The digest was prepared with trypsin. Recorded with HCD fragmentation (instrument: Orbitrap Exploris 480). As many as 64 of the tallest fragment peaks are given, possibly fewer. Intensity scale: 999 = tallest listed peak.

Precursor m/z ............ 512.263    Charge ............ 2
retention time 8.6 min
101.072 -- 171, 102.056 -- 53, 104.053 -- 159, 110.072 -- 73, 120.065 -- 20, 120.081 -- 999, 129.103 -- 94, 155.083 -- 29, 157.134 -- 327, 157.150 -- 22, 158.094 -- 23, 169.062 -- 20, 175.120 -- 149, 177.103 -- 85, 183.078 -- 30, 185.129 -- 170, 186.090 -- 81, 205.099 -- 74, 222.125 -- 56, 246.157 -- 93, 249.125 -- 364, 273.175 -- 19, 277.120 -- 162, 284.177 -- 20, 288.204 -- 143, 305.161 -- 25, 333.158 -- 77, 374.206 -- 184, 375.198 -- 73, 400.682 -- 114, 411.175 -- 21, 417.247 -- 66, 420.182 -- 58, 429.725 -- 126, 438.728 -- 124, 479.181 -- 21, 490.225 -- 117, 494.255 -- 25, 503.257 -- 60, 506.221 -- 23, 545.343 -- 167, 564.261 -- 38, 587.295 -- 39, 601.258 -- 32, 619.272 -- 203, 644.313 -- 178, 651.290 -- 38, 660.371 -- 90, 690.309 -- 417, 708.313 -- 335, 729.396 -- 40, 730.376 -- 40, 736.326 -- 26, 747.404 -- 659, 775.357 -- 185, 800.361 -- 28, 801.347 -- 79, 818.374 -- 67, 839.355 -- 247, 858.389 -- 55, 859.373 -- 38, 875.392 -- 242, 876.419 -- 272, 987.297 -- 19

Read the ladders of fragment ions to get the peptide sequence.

The precursor, m/z 512.263 with charge state 2+, has neutral mass 1022.511 Da.

Series: y; read from: C-terminus; start: water plus a proton (19.018):
y1 175.120: +156.102 = R
y2 288.204: +113.084 = L/I
y3 417.247: +129.043 = E
y4 545.343: +128.096 = K
y5 660.371: +115.028 = D
y6 747.404: +87.033 = S
Last y ion to whole peptide (MH+): 276.11 = a gap (could be E + F, in either order)

In the b series, reading runs from the N-terminus and begins at a proton (1.007):
b2 277.120: +276.113 = a gap (could be E + F, in either order)
b4 479.181: +202.061 = a gap (could be A + M, or C + V, or D + S, in either order)
b6 736.326: +257.145 = a gap (could be E + K, or R + T, in either order)
From the final b ion to the whole peptide (MH+ minus water): 269.18 = a gap (could be L/I + R, in either order)

What the steps support is [276.113 Da]SDKELR; they leave the rest open. Mass does not tell L from I, so L stands for either.

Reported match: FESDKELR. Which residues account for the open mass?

- FE: calculated 276.111, observed 276.113
Calculated mass 1022.503 Da; observed 1022.511 Da.

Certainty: confident
Fragment annotation: immonium E 102.06, immonium F 120.08, y1-NH3 158.09, y1 175.12, a2 249.13, y4 2+ 273.18, b2 277.12, y2 288.20, y6 2+ 374.21, y3 417.25, y7-H2O 2+ 429.73, y7 2+ 438.73, b4 479.18, precursor-H2O 2+ 503.26, y4 545.34, y5 660.37, y6-H2O 729.40, y6-NH3 730.38, b6 736.33, y6 747.40